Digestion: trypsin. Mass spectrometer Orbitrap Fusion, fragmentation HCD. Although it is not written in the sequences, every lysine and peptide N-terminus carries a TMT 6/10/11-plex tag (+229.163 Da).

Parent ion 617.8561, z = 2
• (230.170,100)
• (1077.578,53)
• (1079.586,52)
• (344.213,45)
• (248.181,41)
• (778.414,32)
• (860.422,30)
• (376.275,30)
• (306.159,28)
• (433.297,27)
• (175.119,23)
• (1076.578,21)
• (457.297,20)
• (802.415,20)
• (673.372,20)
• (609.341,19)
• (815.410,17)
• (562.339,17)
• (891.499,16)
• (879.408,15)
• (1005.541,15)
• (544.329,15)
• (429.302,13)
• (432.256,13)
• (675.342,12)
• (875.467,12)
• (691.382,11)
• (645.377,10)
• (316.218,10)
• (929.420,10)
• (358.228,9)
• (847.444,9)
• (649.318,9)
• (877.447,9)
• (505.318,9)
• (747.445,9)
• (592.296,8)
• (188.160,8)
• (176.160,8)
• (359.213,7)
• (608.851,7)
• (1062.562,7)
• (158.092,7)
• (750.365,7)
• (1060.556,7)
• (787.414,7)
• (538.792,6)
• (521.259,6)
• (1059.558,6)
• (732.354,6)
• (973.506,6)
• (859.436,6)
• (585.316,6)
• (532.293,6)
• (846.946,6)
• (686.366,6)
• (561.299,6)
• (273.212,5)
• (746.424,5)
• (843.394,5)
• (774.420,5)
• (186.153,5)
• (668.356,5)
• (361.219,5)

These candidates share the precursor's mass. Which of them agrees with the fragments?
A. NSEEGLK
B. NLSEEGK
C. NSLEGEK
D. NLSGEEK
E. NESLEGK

Answer: B
b and y ions matched: 4 for A, 12 for B, 9 for C, 9 for D and 8 for E.

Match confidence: 85%
Runners-up: NISEEGK (confidence 10%)
Peaks accounted for (top candidate):
* 230.170 = intact tag
* 344.213 = b(1)
* 778.414 = y(5)
* 376.275 = y(1)
* 433.297 = y(2)
* 457.297 = b(2)
* 802.415 = b(5)
* 673.372 = b(4)
* 609.341 = p-NH3(2+)
* 562.339 = y(3)
* 891.499 = y(6)
* 544.329 = b(3)
* 429.302 = a(2)
* 691.382 = y(4)
* 316.218 = a(1)
* 608.851 = p-H2O(2+)
* 859.436 = b(6)
* 774.420 = a(5)
Another precursor seems to contribute: SQSLTEVSR/2 at m/z 618.35, with y(1) 175.119, y(3) 361.219, b(3) 532.293, b(4) 645.377, b(5) 746.424, b(6) 875.467